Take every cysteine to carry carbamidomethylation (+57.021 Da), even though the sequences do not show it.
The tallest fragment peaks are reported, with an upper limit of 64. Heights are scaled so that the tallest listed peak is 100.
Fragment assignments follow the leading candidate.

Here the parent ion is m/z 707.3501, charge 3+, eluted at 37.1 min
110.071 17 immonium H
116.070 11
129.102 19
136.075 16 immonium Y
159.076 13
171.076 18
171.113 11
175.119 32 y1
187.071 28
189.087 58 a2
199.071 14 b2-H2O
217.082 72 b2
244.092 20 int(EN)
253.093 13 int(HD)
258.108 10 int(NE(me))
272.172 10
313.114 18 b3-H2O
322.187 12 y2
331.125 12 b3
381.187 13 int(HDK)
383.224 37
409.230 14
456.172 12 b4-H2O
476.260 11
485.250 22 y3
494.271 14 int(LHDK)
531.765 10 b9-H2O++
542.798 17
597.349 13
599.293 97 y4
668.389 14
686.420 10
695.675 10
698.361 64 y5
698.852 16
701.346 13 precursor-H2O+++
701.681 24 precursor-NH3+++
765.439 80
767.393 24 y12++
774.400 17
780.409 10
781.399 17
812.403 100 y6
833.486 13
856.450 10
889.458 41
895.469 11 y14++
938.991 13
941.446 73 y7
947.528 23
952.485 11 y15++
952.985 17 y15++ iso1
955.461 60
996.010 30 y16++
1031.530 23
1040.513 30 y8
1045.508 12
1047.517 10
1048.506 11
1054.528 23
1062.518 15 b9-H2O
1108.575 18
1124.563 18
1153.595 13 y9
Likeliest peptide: ESNE(me)LHDKLVENVNYFR
ID confidence: 0.90
Other contenders: none in contention
Modified residues: methylation on E4; Chemical formula: C93H142N26O31; Precursor error: -2.3 ppm; Explained intensity: 58%; Bond coverage: 13 of 16; Source protein: 2-amino-3-ketobutyrate coenzyme A ligase (kbl, A0A2G9II59); Protein's organism: Prevotella intermedia; Neutral mass: 2119.028 Da

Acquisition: Species sampled: Prevotella intermedia ATCC 25611 = DSM 20706. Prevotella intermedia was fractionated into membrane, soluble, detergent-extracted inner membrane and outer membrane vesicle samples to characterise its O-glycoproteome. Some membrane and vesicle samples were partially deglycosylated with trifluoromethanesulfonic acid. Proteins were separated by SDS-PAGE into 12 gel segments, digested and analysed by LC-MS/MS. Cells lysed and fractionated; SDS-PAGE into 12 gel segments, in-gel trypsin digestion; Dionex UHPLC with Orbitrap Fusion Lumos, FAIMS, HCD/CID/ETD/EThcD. The enzyme used for digestion was trypsin. Source instrument: Orbitrap Fusion Lumos.